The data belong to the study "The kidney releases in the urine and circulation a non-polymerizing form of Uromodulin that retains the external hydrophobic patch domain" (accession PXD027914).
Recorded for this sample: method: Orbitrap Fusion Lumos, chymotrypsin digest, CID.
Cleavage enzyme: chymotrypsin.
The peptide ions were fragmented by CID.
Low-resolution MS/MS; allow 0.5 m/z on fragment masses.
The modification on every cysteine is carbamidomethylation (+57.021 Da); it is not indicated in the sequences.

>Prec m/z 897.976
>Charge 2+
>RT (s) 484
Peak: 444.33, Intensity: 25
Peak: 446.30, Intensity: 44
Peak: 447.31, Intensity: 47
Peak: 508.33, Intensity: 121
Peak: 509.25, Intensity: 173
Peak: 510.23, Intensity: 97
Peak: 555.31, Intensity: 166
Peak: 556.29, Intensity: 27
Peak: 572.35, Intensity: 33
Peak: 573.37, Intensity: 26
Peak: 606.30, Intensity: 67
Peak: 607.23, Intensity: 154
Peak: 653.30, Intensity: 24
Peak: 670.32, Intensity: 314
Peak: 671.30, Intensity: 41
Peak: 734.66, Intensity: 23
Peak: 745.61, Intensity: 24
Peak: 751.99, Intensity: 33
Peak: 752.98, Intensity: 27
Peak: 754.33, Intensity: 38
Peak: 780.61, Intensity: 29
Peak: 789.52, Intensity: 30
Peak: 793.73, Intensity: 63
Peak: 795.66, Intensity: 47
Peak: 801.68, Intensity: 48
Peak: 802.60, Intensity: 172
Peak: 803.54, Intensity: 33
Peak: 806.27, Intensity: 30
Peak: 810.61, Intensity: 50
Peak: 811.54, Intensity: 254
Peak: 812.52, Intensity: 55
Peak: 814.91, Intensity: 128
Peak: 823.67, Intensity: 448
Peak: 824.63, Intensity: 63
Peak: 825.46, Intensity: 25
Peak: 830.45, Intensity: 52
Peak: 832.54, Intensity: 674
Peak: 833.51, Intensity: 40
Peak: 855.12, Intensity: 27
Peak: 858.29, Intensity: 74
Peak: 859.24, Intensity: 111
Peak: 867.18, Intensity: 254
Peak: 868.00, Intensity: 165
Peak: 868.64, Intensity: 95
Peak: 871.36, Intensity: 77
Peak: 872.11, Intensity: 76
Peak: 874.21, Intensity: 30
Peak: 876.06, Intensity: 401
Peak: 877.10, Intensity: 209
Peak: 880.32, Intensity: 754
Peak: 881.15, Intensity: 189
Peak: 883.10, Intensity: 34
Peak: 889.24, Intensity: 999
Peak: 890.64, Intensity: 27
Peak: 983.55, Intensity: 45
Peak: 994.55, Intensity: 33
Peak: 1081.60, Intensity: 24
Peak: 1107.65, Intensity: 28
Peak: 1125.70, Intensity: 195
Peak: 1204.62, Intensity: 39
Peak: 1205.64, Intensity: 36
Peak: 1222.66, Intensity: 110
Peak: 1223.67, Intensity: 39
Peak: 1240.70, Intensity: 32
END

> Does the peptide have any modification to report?
The answer is no.

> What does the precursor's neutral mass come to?
Computed: 1793.937 Da. Method: (m/z − 1.00728) × 2.

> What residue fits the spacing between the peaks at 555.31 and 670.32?
A difference of 115.01 is observed; it matches aspartate (D), residue mass 115.03.

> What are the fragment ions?
y3 at 444.33, y6 at 830.45, y9 at 1125.70, y10 at 1240.70, b5 at 555.31, b6 at 670.32, b11 at 1222.66, b14++ at 832.54, y9-H2O at 1107.65, b6-NH3 at 653.30, b7-H2O at 789.52, b11-H2O at 1204.62, precursor-H2O++ at 889.24, b6 13C at 671.30

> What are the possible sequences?
RVQGNDHSATRERRL
P(correct): 99%
Could also be: -

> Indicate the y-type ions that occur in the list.
y3, y6, y9 and y10.

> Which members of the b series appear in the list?
b5, b6, b11 and b14.

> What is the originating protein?
Inter-alpha-trypsin inhibitor heavy chain H4 (ITIH4, Q14624), residues 898 to 912.